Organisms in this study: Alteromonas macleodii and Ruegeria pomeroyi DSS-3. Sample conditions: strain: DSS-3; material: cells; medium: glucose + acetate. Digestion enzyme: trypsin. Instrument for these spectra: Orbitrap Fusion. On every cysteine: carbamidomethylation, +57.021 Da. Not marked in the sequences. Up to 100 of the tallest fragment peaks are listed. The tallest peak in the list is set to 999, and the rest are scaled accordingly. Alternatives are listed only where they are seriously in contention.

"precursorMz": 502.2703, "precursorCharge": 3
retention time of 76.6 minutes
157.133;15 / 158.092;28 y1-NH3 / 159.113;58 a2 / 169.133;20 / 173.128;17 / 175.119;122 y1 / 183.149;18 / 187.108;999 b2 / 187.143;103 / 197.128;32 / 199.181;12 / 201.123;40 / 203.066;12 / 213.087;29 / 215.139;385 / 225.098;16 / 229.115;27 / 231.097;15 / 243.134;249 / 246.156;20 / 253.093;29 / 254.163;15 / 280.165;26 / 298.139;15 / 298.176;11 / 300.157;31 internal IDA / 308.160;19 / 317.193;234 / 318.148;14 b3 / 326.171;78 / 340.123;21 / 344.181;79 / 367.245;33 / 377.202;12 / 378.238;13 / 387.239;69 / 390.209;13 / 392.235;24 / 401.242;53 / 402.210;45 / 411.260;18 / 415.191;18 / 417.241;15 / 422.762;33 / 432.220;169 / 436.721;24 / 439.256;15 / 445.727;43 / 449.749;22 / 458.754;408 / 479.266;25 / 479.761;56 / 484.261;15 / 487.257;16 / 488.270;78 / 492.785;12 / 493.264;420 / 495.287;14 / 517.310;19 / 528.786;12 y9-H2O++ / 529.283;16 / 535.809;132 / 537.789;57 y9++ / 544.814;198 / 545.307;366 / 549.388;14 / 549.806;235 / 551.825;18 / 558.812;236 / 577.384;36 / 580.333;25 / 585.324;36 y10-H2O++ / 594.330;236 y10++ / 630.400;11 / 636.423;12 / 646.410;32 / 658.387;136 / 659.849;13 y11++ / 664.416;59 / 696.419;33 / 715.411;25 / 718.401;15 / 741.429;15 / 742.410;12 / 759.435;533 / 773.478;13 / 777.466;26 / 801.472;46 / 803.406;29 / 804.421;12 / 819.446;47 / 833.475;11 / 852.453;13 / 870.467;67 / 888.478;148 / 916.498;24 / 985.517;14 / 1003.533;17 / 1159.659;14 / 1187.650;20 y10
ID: SVMIDATYLKAHR, probability 80%
Observed mass: 1503.789 Da